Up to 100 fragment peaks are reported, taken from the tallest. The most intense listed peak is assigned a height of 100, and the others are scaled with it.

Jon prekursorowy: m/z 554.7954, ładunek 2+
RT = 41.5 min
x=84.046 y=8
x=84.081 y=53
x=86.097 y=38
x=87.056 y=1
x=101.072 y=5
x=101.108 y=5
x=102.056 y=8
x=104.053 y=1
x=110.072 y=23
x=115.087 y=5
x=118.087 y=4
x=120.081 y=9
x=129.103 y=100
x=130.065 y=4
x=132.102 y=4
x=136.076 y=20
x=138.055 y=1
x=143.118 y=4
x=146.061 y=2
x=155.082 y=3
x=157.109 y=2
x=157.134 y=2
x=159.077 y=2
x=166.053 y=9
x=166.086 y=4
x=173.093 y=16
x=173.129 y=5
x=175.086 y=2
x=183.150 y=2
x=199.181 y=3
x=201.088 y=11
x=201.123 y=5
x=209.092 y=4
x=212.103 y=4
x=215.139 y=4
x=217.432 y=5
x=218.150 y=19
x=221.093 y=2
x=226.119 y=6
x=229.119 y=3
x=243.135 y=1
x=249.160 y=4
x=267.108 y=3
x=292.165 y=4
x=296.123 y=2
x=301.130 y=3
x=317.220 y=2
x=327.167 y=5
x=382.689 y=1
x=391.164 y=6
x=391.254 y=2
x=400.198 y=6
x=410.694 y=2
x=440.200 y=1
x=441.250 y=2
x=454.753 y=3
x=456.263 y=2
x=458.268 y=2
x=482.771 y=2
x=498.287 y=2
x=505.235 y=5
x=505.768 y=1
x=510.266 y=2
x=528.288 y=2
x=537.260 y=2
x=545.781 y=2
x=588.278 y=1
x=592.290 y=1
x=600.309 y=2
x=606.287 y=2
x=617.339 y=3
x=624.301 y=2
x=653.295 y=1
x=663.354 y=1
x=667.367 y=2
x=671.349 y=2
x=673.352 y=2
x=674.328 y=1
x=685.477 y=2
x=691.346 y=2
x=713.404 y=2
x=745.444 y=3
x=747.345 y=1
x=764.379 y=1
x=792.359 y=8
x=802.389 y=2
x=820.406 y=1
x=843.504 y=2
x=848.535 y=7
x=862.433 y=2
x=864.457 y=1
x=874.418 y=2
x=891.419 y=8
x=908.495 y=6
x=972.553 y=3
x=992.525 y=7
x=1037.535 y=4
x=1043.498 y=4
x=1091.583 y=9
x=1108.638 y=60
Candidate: AEYKNWVKA - near certain, 99%
Precursor error: +4.5 ppm
Matched intensity: 31%
Cleavages seen: 8 of 8
Source protein: Uncharacterized protein CXorf38 (CXorf38, Q8TB03)
Order not fixed by the main ion series: none
Peak annotations: 218.150 y2 | 317.220 y3 | 617.339 y5 | 745.444 y6 | 908.495 y7 | 454.753 y7²⁺ | 1037.535 y8 | 201.088 b2 | 606.287 b5 | 792.359 b6 | 891.419 b7 | 510.266 b8²⁺ | 201.123 y2-NH3 | 600.309 y5-NH3 | 588.278 b5-H2O | 874.418 b7-NH3 | 173.093 a2 | 545.781 precursor-H2O²⁺ | 84.046 Imm-E-H2O | 84.081 Imm-K-NH3 | 87.056 Imm-N | 101.108 Imm-K | 102.056 Imm-E | 136.076 Imm-Y

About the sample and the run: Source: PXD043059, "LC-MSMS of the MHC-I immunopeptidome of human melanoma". Sample from Homo sapiens. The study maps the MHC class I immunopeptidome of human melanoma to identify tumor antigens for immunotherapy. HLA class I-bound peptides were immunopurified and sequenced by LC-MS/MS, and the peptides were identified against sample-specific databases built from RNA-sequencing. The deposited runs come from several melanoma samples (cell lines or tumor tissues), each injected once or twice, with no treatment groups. Prep note: protease digestion skipped. Source instrument: orbitrap.